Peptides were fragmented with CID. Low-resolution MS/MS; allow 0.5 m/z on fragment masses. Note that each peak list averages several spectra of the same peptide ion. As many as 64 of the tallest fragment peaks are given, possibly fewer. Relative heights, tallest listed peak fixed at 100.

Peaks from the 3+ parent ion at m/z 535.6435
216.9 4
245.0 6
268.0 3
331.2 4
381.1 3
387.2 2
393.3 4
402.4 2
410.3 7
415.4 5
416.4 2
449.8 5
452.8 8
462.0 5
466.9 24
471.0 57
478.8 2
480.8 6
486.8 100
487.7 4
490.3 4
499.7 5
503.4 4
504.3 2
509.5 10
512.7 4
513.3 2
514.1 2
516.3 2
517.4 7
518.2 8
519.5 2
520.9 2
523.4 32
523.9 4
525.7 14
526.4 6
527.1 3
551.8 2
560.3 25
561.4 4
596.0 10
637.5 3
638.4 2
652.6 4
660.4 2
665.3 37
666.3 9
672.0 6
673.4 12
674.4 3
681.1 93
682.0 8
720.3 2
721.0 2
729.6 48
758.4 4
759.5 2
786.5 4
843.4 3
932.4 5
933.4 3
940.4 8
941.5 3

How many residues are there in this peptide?
Length: 16 residues.

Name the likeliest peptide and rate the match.
FPGLIHPGIIGTAPSK, 0.99

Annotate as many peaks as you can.
245.0	b2+
331.2	y3+
466.9	b9++
471.0	y10++
486.8	y15+++
523.4	b10++
560.3	y6+
561.4	y6+ 13C
596.0	y12++
665.3	b6+
666.3	b6+ 13C
673.4	y7+
674.4	y7+ 13C
681.1	y14++
729.6	y15++
786.5	y8+
843.4	y9+
932.4	b9+
933.4	b9+ 13C
940.4	y10+
941.5	y10+ 13C

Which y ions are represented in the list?
y3, y6, y7, y8, y9, y10, y12, y14 and y15.

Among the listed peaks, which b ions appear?
b2, b6, b9 and b10.

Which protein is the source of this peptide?
Putative formamidase C869.04 (SPAC869.04, Q9URY7), residues 147 to 162.